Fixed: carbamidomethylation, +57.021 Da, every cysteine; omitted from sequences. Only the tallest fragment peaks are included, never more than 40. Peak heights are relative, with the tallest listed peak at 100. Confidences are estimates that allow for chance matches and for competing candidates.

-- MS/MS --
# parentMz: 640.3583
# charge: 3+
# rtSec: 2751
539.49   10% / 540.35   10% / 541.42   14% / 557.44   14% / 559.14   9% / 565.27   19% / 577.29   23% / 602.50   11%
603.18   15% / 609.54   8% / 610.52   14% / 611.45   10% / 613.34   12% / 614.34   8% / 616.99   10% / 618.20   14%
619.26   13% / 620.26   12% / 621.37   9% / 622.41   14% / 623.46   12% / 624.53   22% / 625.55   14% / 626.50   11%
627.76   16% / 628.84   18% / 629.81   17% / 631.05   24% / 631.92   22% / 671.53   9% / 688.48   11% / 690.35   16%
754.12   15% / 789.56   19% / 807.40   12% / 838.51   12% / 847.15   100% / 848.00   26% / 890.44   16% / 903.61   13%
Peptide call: IIDAMKSQVDKLTLTSR [secure, 99%]
Mods: none
Formula: C82H147N23O27S
Calculated monoisotopic mass: 1918.0557 Da
Neutral mass: 1918.053 Da
Fragment annotation:
y5	577.29
y11^2+	624.53
y12^2+	688.48
y6	690.35
y13^2+	754.12
y14^2+	789.56
y15^2+	847.15
y16^2+	903.61

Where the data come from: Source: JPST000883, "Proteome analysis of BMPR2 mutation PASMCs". This sample is of Mus musculus origin. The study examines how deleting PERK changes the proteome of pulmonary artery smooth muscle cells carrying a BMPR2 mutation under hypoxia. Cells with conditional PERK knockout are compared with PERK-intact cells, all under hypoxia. Sample conditions: material: pulmonary artery smooth muscle cells; genotype: BMPR2 mutant, PERK conditional knockout; treatment: hypoxia. The digestion used trypsin. MS used: Orbitrap Fusion ETD. Expect fragment mass errors of up to 0.5 m/z.